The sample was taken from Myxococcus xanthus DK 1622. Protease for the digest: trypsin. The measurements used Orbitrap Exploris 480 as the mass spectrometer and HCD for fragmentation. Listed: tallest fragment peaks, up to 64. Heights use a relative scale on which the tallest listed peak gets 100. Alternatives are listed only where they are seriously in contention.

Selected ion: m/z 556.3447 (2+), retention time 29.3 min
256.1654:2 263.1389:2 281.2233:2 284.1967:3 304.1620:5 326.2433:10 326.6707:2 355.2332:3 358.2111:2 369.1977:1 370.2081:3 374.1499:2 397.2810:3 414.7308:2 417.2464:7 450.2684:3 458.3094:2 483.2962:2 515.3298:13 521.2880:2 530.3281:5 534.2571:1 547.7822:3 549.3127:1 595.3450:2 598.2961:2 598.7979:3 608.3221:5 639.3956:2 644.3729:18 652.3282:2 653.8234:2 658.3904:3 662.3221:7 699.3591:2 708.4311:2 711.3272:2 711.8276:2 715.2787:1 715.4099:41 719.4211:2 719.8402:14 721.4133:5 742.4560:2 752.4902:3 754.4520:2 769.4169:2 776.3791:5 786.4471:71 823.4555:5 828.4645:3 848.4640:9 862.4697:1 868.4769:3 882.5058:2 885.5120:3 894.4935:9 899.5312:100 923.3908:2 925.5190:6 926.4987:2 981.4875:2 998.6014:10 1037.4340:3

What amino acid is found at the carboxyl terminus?
The residue is glutamate (E).

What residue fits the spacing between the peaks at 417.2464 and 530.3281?
Gap of 113.0817 observed, consistent with residue mass 113.0841 for leucine or isoleucine (L/I).

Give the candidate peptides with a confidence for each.
IVIAANLLRE (prob. 99%)

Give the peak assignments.
y8 at 899.5312 | y7 at 786.4471 | y6 at 715.4099 | y5 at 644.3729 | y9 at 998.6014 | b3 at 326.2433 | y3 at 417.2464 | y4 at 530.3281 | y2 at 304.1620 | internal-VIA at 284.1967 | y8++ at 450.2684 | internal-VIAA at 355.2332 | b4 at 397.2810 | internal-IAAN at 370.2081 | y8-NH3 at 882.5058 | y7-NH3 at 769.4169 | internal-IAA at 256.1654 | y6++ at 358.2111

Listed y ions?
y2, y3, y4, y5, y6, y7, y8 and y9.

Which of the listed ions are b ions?
b3 and b4.

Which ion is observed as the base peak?
m/z: 899.5312 | Ion: y8 | Description: the last 8 residues (IAANLLRE), charge 1+